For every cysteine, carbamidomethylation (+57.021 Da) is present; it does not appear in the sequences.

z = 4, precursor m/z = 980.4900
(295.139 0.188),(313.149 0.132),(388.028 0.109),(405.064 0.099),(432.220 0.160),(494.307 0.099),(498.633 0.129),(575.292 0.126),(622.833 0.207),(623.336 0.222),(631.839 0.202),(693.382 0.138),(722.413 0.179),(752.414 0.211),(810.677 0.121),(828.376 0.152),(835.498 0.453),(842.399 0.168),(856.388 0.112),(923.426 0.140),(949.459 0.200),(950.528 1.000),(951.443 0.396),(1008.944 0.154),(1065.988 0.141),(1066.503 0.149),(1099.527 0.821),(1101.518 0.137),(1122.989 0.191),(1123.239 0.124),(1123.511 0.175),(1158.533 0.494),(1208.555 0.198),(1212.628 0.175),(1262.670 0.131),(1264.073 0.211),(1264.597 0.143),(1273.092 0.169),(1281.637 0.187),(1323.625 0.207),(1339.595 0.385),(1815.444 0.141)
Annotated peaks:
295.139,int. PNT-H2O
313.149,int. PNT
622.833,b12-H2O++
623.336,b12-NH3++
631.839,b12++
722.413,b7
752.414,b14++
835.498,b8
950.528,b9
951.443,y16++
1008.944,y17++
1099.527,y9
1122.989,y19++
1158.533,y20++
1262.670,b12
1323.625,y11
Putative peptide: VTSAIHLIDPNTLQVADIDGSTFWSHPFNSLCHPK picked at isotope +1
Chance of being right: 0.90
Theoretical neutral mass: 3916.9207 Da
Share of listed intensity explained: 56%
Bond coverage: 11 of 34
Neutral mass: 3917.931 Da (M+1 peak)

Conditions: The specimen is from Homo sapiens. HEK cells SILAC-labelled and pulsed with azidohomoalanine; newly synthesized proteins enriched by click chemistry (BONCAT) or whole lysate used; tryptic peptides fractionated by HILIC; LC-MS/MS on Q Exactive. Experimental condition: material: cultured cells; fraction: HILIC fraction 14. Digestion: trypsin. The method of fragmentation was HCD.